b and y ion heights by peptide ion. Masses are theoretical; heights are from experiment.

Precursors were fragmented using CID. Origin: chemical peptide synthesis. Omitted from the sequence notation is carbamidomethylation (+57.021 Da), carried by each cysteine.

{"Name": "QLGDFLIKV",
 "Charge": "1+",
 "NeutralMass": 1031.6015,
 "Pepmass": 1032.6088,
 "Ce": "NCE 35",
 "mz_array": [359.265, 414.198, 472.349, 619.418, 674.351, 734.445, 787.435, 791.466, 915.530],
 "intensity_array": [11, 4, 4, 100, 33, 7, 89, 20, 47],
 "annotation": ["y3", "b4", "y4", "y5", "b6", "y6", "b7", "y7", "b8"]}

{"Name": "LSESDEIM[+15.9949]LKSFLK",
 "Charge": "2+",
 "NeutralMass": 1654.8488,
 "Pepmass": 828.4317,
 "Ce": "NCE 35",
 "mz_array": [407.265, 494.297, 498.302, 532.225, 620.336, 622.392, 625.303, 661.268, 663.852, 698.837, 728.374, 735.476, 755.379, 771.890, 774.352, 882.512, 921.387, 995.596, 1034.471, 1124.638, 1162.566, 1239.665, 1249.598, 1326.697, 1396.667, 1509.750],
 "intensity_array": [17, 100, 8, 25, 17, 42, 8, 17, 75, 8, 75, 42, 17, 100, 33, 58, 17, 50, 25, 67, 25, 25, 17, 25, 17, 33],
 "annotation": ["y3", "y4", "y8(2+)", "b5", "y10(2+)", "y5", "b11(2+)", "b6", "y11(2+)", "b12(2+)", "y12(2+)", "y6", "b13(2+)", "y13(2+)", "b7", "y7", "b8", "y8", "b9", "y9", "b10", "y10", "b11", "y11", "b12", "b13"]}

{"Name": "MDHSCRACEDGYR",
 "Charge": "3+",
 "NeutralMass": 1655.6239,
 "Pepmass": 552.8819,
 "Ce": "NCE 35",
 "mz_array": [247.075, 384.134, 394.152, 395.204, 429.671, 471.166, 509.686, 510.231, 513.725, 574.208, 593.740, 631.721, 637.256, 639.273, 660.232, 705.786, 741.763, 763.299, 799.304],
 "intensity_array": [1, 4, 1, 11, 2, 100, 18, 5, 2, 1, 11, 11, 41, 3, 1, 21, 1, 17, 1],
 "annotation": ["b2", "b3", "b6(2+)", "y3", "b7(2+)", "b4", "b8(2+)", "y4", "y8(2+)", "b9(2+)", "y9(2+)", "b10(2+)", "y10(2+)", "y5", "b11(2+)", "y11(2+)", "b12(2+)", "y12(2+)", "y6"]}

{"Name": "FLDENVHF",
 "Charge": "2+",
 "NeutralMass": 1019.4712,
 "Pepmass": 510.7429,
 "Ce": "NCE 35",
 "mz_array": [166.086, 261.160, 303.145, 376.187, 380.667, 402.214, 428.203, 437.209, 516.257, 619.272, 645.299, 718.341, 760.326, 855.400, 873.410],
 "intensity_array": [4, 24, 6, 7, 3, 2, 7, 5, 2, 1, 8, 2, 100, 3, 5],
 "annotation": ["y1", "b2", "y2", "b3", "y6(2+)", "y3", "b7(2+)", "y7(2+)", "y4", "b5", "y5", "b6", "y6", "b7", "y7"]}

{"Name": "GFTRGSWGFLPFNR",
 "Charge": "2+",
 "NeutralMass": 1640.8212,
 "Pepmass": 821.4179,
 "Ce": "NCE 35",
 "mz_array": [289.162, 306.145, 436.230, 462.246, 498.738, 519.267, 533.283, 555.280, 562.288, 590.799, 606.299, 646.367, 668.849, 677.341, 719.373, 734.362, 792.379, 793.436, 849.400, 850.457, 996.469, 1036.536, 1109.553, 1123.568, 1180.590, 1206.605, 1353.674, 1467.717],
 "intensity_array": [3, 3, 4, 18, 3, 3, 88, 2, 2, 2, 5, 26, 6, 5, 12, 3, 18, 32, 8, 45, 24, 21, 100, 11, 60, 2, 8, 25],
 "annotation": ["y2", "b3", "y3", "b4", "b9(2+)", "b5", "y4", "b10(2+)", "y9(2+)", "y10(2+)", "b6", "y5", "y11(2+)", "b12(2+)", "y12(2+)", "b13(2+)", "b7", "y6", "b8", "y7", "b9", "y8", "b10", "y9", "y10", "b11", "b12", "b13"]}

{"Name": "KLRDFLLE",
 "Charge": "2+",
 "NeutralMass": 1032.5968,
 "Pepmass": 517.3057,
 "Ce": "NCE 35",
 "mz_array": [148.060, 261.145, 374.229, 387.237, 398.287, 443.779, 453.258, 513.314, 660.383, 773.467, 792.425, 886.551, 905.509],
 "intensity_array": [2, 15, 2, 10, 3, 100, 4, 3, 3, 21, 4, 11, 5],
 "annotation": ["y1", "y2", "y3", "b6(2+)", "b3", "b7(2+)", "y7(2+)", "b4", "b5", "b6", "y6", "b7", "y7"]}

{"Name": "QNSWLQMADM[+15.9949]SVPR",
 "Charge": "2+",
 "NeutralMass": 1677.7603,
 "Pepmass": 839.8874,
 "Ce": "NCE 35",
 "mz_array": [243.109, 272.172, 330.141, 371.240, 458.272, 516.220, 525.739, 582.281, 605.308, 629.304, 675.321, 718.837, 720.334, 757.363, 775.858, 791.372, 888.403, 922.412, 959.440, 1050.471, 1074.467, 1163.555, 1221.503, 1308.535, 1349.634, 1407.603, 1436.666, 1504.656],
 "intensity_array": [1, 100, 2, 13, 24, 4, 1, 2, 27, 9, 4, 3, 50, 7, 6, 63, 14, 60, 11, 63, 14, 35, 27, 7, 10, 47, 10, 3],
 "annotation": ["b2", "y2", "b3", "y3", "y4", "b4", "y9(2+)", "y10(2+)", "y5", "b5", "y11(2+)", "y12(2+)", "y6", "b6", "y13(2+)", "y7", "b7", "y8", "b8", "y9", "b9", "y10", "b10", "b11", "y11", "b12", "y12", "b13"]}

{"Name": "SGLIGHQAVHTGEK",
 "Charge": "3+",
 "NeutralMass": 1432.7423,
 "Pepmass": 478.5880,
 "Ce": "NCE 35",
 "mz_array": [147.113, 258.145, 286.145, 333.177, 371.229, 382.706, 428.250, 432.240, 434.225, 435.227, 500.770, 503.757, 532.268, 551.294, 565.309, 571.283, 579.804, 588.810, 644.326, 645.352, 670.352, 673.862, 741.389, 764.405, 863.473, 869.448],
 "intensity_array": [3, 23, 3, 2, 8, 3, 2, 2, 7, 4, 5, 18, 89, 2, 2, 10, 12, 100, 37, 14, 2, 8, 2, 2, 3, 3],
 "annotation": ["y1", "b3", "y5(2+)", "y3", "b4", "b8(2+)", "b5", "b9(2+)", "y4", "y8(2+)", "b10(2+)", "y9(2+)", "y10(2+)", "b11(2+)", "b6", "y5", "b12(2+)", "y11(2+)", "b13(2+)", "y12(2+)", "y6", "y13(2+)", "y7", "b8", "b9", "y8"]}

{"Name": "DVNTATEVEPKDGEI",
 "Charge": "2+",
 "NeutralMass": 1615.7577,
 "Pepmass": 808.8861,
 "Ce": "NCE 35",
 "mz_array": [430.193, 501.230, 561.288, 602.278, 658.341, 678.818, 701.838, 731.321, 743.339, 787.383, 830.389, 886.452, 959.432, 1015.494, 1056.484, 1116.542, 1184.579, 1187.579, 1288.627, 1299.606, 1356.628, 1402.670, 1485.670],
 "intensity_array": [3, 6, 3, 4, 100, 3, 7, 9, 54, 51, 18, 24, 47, 13, 2, 31, 2, 6, 2, 2, 2, 1, 3],
 "annotation": ["b4", "b5", "y5", "b6", "y6", "b13(2+)", "y13(2+)", "b7", "b14(2+)", "y7", "b8", "y8", "b9", "y9", "b10", "y10", "b11", "y11", "y12", "b12", "b13", "y13", "b14"]}

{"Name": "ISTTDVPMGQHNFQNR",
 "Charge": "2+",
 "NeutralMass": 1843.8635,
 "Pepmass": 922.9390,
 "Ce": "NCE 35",
 "mz_array": [417.220, 500.739, 518.246, 564.289, 566.259, 614.786, 617.314, 641.298, 664.320, 678.332, 721.833, 772.357, 815.391, 822.881, 845.407, 866.397, 902.429, 943.449, 1000.471, 1030.487, 1131.511, 1167.546, 1228.564, 1281.589, 1327.632, 1428.658, 1442.659, 1556.716, 1670.759],
 "intensity_array": [3, 4, 4, 4, 2, 23, 5, 1, 32, 10, 2, 5, 15, 9, 1, 7, 2, 3, 11, 2, 4, 5, 100, 3, 9, 2, 2, 1, 2],
 "annotation": ["y3", "y8(2+)", "b5", "y4", "y9(2+)", "y10(2+)", "b6", "b12(2+)", "y11(2+)", "y5", "y12(2+)", "y13(2+)", "y6", "y14(2+)", "b8", "y15(2+)", "b9", "y7", "y8", "b10", "y9", "b11", "y10", "b12", "y11", "b13", "y12", "b14", "b15"]}

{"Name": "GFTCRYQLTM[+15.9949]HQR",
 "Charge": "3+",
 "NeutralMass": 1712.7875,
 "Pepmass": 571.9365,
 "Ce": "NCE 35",
 "mz_array": [175.119, 205.097, 220.622, 294.140, 303.178, 306.145, 311.642, 344.663, 393.174, 401.205, 440.236, 457.203, 465.235, 466.175, 513.745, 546.766, 564.269, 587.272, 622.277, 624.817, 637.786, 688.320, 704.832, 706.316, 755.356, 770.345, 785.340, 801.404, 913.398, 929.462, 1026.483],
 "intensity_array": [3, 6, 2, 2, 9, 3, 6, 8, 7, 6, 22, 9, 2, 2, 6, 10, 2, 12, 3, 14, 1, 24, 41, 8, 100, 10, 5, 14, 7, 2, 5],
 "annotation": ["y1", "b2", "y3(2+)", "y4(2+)", "y2", "b3", "b5(2+)", "y5(2+)", "b6(2+)", "y6(2+)", "y3", "b7(2+)", "y7(2+)", "b4", "b8(2+)", "y8(2+)", "b9(2+)", "y4", "b5", "y9(2+)", "b10(2+)", "y5", "y10(2+)", "b11(2+)", "y11(2+)", "b12(2+)", "b6", "y6", "b7", "y7", "b8"]}